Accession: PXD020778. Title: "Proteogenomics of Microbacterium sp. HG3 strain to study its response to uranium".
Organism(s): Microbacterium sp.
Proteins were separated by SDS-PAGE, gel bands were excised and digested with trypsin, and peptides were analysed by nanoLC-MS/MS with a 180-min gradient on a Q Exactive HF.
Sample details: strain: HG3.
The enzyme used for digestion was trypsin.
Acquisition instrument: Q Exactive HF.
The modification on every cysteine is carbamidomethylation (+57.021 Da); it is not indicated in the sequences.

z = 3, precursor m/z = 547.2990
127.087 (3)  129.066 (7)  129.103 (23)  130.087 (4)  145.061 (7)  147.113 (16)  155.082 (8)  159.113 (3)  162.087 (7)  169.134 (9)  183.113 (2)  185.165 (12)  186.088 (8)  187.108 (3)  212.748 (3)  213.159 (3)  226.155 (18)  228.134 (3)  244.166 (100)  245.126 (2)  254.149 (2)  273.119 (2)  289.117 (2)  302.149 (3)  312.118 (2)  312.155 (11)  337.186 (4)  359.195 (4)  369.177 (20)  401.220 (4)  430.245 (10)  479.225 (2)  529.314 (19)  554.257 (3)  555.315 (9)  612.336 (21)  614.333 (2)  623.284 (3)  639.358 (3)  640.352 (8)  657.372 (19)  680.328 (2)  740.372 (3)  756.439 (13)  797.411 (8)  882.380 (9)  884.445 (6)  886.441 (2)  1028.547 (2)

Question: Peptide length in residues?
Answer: Number of residues: 16.

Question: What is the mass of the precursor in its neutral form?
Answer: Mass (neutral) 1638.875 Da, computed as (m/z − 1.00728) × 3.

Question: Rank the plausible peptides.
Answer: KGPFVQVSGQGPVDPK (confident, 99%)

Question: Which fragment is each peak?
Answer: internal GP-28 = 127.087, y1-18 = 129.103, y1-17 = 130.087, internal SG = 145.061, y1 = 147.113, internal GP = 155.082, internal VS-28 = 159.113, internal GQ = 186.088, internal VS = 187.108, y2-18 = 226.155, internal VQ = 228.134, y2 = 244.166, internal PF = 245.126, internal GPV = 254.149, internal SGQ = 273.119, internal GPF = 302.149, internal PVD = 312.155, y3 = 359.195, internal GPVD = 369.177, internal GPFV = 401.220, b4 = 430.245, b5 = 529.314, y5 = 555.315, y6 = 612.336, b6-18 = 639.358, b6-17 = 640.352, b6 = 657.372, b7 = 756.439, y8 = 797.411, y9 = 884.445, b10 = 1028.547

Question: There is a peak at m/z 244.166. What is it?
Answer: The peak at m/z 244.166 belongs to y2, i.e. the last 2 residues (PK), charge 1+.

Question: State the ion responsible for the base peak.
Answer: m/z 244.166 is due to y2, that is, the last 2 residues (PK), charge 1+.

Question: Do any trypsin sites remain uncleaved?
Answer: 1 found, after K1.

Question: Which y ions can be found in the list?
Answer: y1, y2, y3, y5, y6, y8 and y9.